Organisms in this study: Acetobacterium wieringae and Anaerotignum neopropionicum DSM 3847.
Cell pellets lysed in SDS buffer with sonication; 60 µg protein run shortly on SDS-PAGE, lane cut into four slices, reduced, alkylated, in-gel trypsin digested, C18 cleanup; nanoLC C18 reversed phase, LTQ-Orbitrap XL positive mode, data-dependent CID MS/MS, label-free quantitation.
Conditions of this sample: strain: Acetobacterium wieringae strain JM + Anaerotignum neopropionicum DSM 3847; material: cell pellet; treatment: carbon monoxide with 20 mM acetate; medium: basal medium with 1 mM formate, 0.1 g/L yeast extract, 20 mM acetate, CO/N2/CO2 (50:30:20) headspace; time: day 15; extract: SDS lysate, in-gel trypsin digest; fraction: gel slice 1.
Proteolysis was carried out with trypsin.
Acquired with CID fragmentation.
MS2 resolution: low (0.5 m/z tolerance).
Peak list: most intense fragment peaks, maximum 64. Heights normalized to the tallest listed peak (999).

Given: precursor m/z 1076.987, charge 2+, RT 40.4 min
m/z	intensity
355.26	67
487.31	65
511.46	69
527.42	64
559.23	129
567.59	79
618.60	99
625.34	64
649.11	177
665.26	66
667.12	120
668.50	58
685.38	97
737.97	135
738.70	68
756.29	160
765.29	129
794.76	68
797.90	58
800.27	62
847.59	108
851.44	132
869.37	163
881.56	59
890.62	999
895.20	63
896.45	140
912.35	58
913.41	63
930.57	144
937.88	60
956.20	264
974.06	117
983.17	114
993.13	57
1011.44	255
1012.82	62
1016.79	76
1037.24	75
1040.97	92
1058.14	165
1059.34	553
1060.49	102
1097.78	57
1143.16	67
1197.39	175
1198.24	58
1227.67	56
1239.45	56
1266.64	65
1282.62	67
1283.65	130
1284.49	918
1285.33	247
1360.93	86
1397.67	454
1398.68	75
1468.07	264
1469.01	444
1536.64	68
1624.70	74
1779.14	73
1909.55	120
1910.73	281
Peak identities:
487.31	y4
765.29	y6 +M[Oxidation]M
896.45	y7 +M
1011.44	y8 +D
1197.39	y10 +DA
1284.49	y11 +S
1397.67	y12 +I
1469.01	y13 +A
890.62	y16++ +PTI
1910.73	y17 +M
685.38	b6
756.29	b7 +A
869.37	b8 +I
1909.55	b17
355.26	y3-NH3
881.56	y16-H2O++
667.12	b6-H2O
851.44	b8-H2O
1239.45	b12-H2O
956.20	y17++ or b9
1198.24	y10 isotope
1285.33	y11 isotope
1398.68	y12 isotope
Peptide call: ELMPTIAISDADMM[Oxidation]MDQPK
Confidence: favoured
Lower-ranked matches: ELMPTIAISDADMMM[Oxidation]DQPK - outside chance
These differ only in where the modification sits.
Species: Anaerotignum neopropionicum